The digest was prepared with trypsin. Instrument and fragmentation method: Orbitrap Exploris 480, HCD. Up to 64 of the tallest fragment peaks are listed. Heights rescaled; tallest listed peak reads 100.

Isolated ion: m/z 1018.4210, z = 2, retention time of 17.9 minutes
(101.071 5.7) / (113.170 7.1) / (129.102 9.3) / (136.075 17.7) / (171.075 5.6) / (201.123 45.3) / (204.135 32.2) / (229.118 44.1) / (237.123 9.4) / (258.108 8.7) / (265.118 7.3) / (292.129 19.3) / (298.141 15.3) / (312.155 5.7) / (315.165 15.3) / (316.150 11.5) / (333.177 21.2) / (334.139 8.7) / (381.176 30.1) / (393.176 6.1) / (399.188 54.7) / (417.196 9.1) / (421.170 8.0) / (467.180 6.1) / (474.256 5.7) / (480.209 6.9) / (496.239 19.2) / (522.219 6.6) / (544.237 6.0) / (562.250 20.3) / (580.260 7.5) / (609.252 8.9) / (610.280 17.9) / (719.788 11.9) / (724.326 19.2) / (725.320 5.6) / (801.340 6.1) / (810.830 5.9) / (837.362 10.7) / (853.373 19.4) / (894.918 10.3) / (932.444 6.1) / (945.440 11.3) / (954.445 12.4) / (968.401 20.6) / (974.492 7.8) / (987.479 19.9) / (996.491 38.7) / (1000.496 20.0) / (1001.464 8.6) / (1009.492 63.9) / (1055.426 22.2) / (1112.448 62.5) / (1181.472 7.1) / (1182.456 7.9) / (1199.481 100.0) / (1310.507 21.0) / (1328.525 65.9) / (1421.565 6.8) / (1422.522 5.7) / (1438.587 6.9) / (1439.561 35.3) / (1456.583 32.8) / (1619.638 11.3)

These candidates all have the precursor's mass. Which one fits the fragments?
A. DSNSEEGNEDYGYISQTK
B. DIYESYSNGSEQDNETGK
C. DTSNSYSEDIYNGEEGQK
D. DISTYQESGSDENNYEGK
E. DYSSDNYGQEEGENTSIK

Choice D, DISTYQESGSDENNYEGK. Matched b and y ions stand at 0 for A, 2 for B, 1 for C, 18 for D and 0 for E.

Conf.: 0.99
Peak assignments:
ion	m/z
Q immonium	101.071
y1-H2O	129.102
Y immonium	136.075
a2	201.123
y2	204.135
b2	229.118
internal TY-CO	237.123
internal QE	258.108
internal TY	265.118
internal YQ	292.129
b3-H2O	298.141
y3-H2O	315.165
b3	316.150
y3	333.177
internal TYQ	393.176
b4-H2O	399.188
b4	417.196
internal YQE	421.170
internal STYQ	480.209
y4	496.239
internal TYQE	522.219
b5-H2O	562.250
b5	580.260
y5	610.280
y13-H2O 2+	719.788
y6	724.326
b7	837.362
y7	853.373
y8	968.401
y9	1055.426
y10	1112.448
y11-H2O	1181.472
y11-NH3	1182.456
y11	1199.481
y12-H2O	1310.507
y12	1328.525
y13-NH3	1439.561
y13	1456.583
y14	1619.638